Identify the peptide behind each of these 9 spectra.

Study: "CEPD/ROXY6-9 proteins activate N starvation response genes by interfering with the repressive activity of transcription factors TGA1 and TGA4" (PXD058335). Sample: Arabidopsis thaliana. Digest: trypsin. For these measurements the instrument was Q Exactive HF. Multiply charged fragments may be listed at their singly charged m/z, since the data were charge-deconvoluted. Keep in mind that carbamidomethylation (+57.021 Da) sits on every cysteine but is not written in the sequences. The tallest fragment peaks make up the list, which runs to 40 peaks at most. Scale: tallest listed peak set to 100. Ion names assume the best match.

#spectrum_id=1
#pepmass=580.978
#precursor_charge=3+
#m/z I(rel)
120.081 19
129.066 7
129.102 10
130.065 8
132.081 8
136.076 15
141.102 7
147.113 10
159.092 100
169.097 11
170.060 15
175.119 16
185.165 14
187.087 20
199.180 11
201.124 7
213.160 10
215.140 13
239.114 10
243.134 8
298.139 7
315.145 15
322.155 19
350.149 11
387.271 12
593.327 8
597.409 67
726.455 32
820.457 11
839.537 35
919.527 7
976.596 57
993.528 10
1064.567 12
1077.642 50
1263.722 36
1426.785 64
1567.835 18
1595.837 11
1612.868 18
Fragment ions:
  175.119 y1 +R
  387.271 y3 +LV
  597.409 y5 +PI
  726.455 y6 +E
  839.537 y7 +L
  976.596 y8 +H
  1077.642 y9 +T
  1263.722 y10 +W
  1426.785 y11 +Y
  1612.868 y12 +W
  129.066 b2 +GA
  315.145 b3 +W
  1595.837 y12-NH3
  185.165 int. LV-CO
  213.160 int. LV
  215.140 int. LE-CO
  239.114 int. TH
  243.134 int. LE
  322.155 int. WY-CO
  350.149 int. WY
  136.076 immonium Y
  159.092 immonium W
Possible peptides:
1. GAWYWTHLEPILVR	0.99
Monoisotopic mass: 1739.9148 Da

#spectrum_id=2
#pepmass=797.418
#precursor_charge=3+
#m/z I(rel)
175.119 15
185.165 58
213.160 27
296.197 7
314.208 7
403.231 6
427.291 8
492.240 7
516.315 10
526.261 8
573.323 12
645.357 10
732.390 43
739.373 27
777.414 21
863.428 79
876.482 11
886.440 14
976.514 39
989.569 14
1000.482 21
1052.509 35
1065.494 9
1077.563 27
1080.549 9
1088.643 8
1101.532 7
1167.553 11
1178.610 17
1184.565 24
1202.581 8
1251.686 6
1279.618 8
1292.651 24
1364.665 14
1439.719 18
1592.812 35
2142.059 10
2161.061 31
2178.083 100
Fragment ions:
  175.119 y1 +R
  403.231 y3 +ID
  516.315 y4 +I
  645.357 y5 +E
  732.390 y6 +S
  863.428 y7 +M
  976.514 y8 +I
  1077.563 y9 +T
  1178.610 y10 +T
  1292.651 y11 +N
  1439.719 y12 +F
  2178.083 y19
  213.160 b2 +LV
  2161.061 y19-NH3
  1080.549 y19-H2O^2
  185.165 a2
  526.261 int. PDKGQ
Possible peptides:
1. LVPDKGQNVFNTTIMSEIIDR	0.99
Monoisotopic mass: 2389.2311 Da

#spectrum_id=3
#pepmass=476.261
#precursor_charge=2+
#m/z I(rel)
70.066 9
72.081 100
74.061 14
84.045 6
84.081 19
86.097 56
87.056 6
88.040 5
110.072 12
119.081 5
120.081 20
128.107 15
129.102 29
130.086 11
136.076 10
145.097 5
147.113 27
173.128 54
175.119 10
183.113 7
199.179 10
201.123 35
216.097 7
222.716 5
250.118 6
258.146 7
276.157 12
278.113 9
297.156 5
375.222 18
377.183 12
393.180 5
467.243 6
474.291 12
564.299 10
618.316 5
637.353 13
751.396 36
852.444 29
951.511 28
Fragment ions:
  147.113 y1 +K
  276.157 y2 +E
  375.222 y3 +V
  474.291 y4 +V
  637.353 y5 +Y
  751.396 y6 +N
  852.444 y7 +T
  201.123 b2 +VT
  129.102 y1-H2O
  130.086 y1-NH3
  258.146 y2-H2O
  183.113 b2-H2O
  297.156 b3-H2O
  173.128 a2
  951.511 p
  216.097 int. TN
  250.118 int. NY-CO
  278.113 int. NY
  377.183 int. NYV
  72.081 immonium V
  74.061 immonium T
  84.045 immonium E-H2O
  84.081 immonium K-NH3
  87.056 immonium N
  136.076 immonium Y
Possible peptides:
1. VTNYVVEK	0.99
Monoisotopic mass: 950.5073 Da

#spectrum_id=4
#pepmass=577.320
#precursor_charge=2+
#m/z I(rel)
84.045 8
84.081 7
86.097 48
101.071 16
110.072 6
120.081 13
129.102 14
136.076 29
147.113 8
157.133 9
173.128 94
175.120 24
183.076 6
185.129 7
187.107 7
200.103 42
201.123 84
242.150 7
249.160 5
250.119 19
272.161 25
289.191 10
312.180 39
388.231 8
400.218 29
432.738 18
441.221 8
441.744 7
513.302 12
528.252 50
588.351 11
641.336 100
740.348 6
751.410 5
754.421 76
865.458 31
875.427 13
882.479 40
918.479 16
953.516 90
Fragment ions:
  175.120 y1 +R
  312.180 y2 +H
  441.221 y3 +E
  528.252 y4 +S
  641.336 y5 +L
  754.421 y6 +I
  882.479 y7 +Q
  441.744 y7^2
  953.516 y8 +A
  201.123 b2 +SL
  272.161 b3 +A
  400.218 b4 +Q
  513.302 b5 +I
  865.458 y7-NH3
  432.738 y7-H2O^2
  173.128 a2
  157.133 int. LA-CO
  185.129 int. LA
  200.103 int. AQ
  242.150 int. QI
  84.045 immonium E-H2O
  86.097 immonium L/I
  101.071 immonium Q
  110.072 immonium H
Possible peptides:
1. SLAQILSEHR	0.99
Monoisotopic mass: 1152.6251 Da

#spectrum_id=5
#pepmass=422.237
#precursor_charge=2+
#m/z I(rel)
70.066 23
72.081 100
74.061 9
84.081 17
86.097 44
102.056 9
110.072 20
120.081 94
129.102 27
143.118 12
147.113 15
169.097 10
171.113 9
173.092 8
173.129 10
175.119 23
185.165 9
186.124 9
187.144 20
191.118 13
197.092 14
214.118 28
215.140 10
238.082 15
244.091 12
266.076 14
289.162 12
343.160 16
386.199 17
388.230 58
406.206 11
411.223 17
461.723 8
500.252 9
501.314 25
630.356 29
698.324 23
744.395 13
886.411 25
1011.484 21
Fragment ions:
  175.119 y1 +R
  289.162 y2 +N
  388.230 y3 +V
  501.314 y4 +I
  630.356 y5 +E
  744.395 y6 +N
  214.118 b2 +VN
  343.160 b3 +E
  197.092 b2-NH3
  186.124 a2
  244.091 int. NE
  72.081 immonium V
  86.097 immonium L/I
  102.056 immonium E
Possible peptides:
1. VNEIVNR	0.99
Monoisotopic mass: 842.4610 Da

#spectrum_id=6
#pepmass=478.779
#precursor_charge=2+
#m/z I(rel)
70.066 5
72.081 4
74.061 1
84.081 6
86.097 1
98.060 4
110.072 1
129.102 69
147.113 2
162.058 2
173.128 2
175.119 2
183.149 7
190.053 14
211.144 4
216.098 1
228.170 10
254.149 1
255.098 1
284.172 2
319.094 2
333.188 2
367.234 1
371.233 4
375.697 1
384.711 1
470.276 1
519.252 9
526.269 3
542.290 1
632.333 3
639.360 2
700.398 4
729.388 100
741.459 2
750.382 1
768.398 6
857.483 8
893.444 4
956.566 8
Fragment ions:
  175.119 y1 +R
  333.188 y3 +GT
  519.252 y5 +GE
  632.333 y6 +L
  729.388 y7 +P
  857.483 y8 +K
  228.170 b2 +VK
  211.144 b2-NH3
  70.066 immonium P
  72.081 immonium V
  74.061 immonium T
  84.081 immonium K-NH3
  86.097 immonium L/I
Possible peptides:
1. VKPLGEGTR	0.99
Monoisotopic mass: 955.5451 Da

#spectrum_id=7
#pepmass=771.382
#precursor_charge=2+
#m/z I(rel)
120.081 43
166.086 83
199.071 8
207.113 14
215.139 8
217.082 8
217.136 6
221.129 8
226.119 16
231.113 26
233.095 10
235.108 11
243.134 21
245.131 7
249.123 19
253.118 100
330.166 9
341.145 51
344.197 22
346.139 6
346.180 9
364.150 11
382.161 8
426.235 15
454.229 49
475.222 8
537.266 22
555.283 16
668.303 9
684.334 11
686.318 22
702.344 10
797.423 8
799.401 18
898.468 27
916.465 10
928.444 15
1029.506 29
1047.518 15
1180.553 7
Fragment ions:
  166.086 y1 +F
  253.118 y2 +S
  382.161 y3 +E
  1180.553 y10
  249.123 b2 +FT
  702.344 b6
  1047.518 b9 +ITM
  235.108 y2-H2O
  364.150 y3-H2O
  231.113 b2-H2O
  344.197 b3-H2O
  684.334 b6-H2O
  797.423 b7-H2O
  898.468 b8-H2O
  1029.506 b9-H2O
  221.129 a2
  199.071 int. ES-H2O
  215.139 int. TI
  217.082 int. ES
  217.136 int. ML-CO
  226.119 int. PQ
  233.095 int. TM
  243.134 int. LE
  245.131 int. ML
  330.166 int. DIT
  341.145 int. PQD
  346.180 int. ITM
  454.229 int. IPQD
  475.222 int. TMLE
  686.318 int. PQDITM
  120.081 immonium F
Possible peptides:
1. FTIPQDITMLESF	0.99
Monoisotopic mass: 1540.7483 Da

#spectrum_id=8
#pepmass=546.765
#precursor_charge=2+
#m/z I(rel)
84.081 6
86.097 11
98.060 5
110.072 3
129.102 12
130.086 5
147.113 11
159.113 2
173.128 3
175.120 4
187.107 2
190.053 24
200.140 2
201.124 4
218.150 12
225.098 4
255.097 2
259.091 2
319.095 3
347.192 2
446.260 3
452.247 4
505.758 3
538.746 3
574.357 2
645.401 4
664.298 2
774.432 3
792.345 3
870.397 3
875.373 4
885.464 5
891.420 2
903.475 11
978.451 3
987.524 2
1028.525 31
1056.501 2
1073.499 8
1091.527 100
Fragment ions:
  147.113 y1 +K
  218.150 y2 +A
  347.192 y3 +E
  446.260 y4 +V
  574.357 y5 +K
  645.401 y6 +A
  774.432 y7 +E
  903.475 y8 +E
  452.247 y8^2
  190.053 b1 +[Acetyl]-M[Oxidation]
  319.095 b2 +E
  875.373 b7
  129.102 y1-H2O
  130.086 y1-NH3
  200.140 y2-H2O
  201.124 y2-NH3
  885.464 y8-H2O
  255.097 b2-CH4SO
  84.081 immonium K-NH3
Possible peptides:
1. [Acetyl]-M[Oxidation]EEAKVEAK	0.99
Monoisotopic mass: 1091.5169 Da | Protein: Guanosine deaminase (GSDA, Q94BU8) | Species: Arabidopsis thaliana

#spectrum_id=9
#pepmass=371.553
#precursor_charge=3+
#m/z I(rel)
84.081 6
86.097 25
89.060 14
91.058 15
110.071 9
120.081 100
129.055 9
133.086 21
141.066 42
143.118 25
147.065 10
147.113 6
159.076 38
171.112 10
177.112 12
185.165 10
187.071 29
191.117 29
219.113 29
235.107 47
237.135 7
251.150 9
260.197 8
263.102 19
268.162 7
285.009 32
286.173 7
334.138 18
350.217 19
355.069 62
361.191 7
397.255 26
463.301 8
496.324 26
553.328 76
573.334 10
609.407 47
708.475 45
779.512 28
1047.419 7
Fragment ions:
  147.113 y1 +K
  260.197 y2 +L
  397.255 y3 +H
  496.324 y4 +V
  609.407 y5 +L
  708.475 y6 +V
  779.512 y7 +A
  187.071 b2 +AD
  334.138 b3 +F
  159.076 a2
  143.118 int. AV-CO
  171.112 int. AV
  191.117 int. FA-CO
  219.113 int. FA
  235.107 int. DF-CO
  237.135 int. VH
  251.150 int. HL
  263.102 int. DF
  350.217 int. LVH
  463.301 int. LVHL
  84.081 immonium K-NH3
  86.097 immonium L/I
  110.071 immonium H
  120.081 immonium F
Possible peptides:
1. ADFAVLVHLK	0.99
Monoisotopic mass: 1111.6390 Da